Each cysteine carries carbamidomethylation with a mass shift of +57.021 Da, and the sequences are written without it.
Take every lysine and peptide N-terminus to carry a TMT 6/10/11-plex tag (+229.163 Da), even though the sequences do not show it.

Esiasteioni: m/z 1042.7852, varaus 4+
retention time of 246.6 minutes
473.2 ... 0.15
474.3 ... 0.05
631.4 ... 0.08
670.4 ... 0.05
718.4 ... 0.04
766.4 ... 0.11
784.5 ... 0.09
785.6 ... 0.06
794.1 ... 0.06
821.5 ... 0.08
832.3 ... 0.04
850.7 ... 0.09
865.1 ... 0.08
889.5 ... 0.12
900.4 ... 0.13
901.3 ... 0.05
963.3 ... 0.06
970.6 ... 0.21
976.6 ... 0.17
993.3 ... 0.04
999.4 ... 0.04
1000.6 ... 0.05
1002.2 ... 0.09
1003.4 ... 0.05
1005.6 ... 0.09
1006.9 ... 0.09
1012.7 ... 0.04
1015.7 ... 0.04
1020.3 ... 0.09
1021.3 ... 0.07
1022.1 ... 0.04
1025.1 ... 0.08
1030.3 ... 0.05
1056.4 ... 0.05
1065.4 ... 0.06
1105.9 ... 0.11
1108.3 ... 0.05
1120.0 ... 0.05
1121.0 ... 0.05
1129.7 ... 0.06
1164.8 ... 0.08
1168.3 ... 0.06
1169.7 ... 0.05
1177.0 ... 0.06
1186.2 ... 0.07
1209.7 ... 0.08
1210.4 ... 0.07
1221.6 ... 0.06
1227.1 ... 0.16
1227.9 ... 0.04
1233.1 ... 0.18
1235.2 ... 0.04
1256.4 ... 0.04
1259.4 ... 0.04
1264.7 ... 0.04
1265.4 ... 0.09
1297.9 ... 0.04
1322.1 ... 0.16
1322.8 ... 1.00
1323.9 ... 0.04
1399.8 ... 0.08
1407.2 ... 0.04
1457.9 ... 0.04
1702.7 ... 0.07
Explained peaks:
473.2  y(4)
766.4  y(7) +PPV
1129.7  y(10) +DM[Oxidation]T
1020.3  y(19)^2+
1235.2  y(23)^2+
670.4  b(4)
784.5  b(5) +N
850.7  b(13)^2+
1264.7  b(21)^2+
1169.7  a(9)
474.3  y(4) 13C
Proposed sequence: TLILNPDNSFEILVDQSVVNSGNLLNDM[Oxidation]TPPVNPSR
Confidence: 0.60
Precursor neutral mass: 4167.112 Da

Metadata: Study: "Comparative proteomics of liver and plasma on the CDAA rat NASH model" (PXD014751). The specimen is from Rattus norvegicus. Sample conditions: strain: Han Wistar (RjHan:WI); time: 12 weeks on diet; diet: CDAA and CSAA animals mixed in one TMT plex. Digestion was done with trypsin. Which instrument and fragmentation? Orbitrap Fusion Lumos and CID. MS2 resolution: low (0.5 m/z tolerance).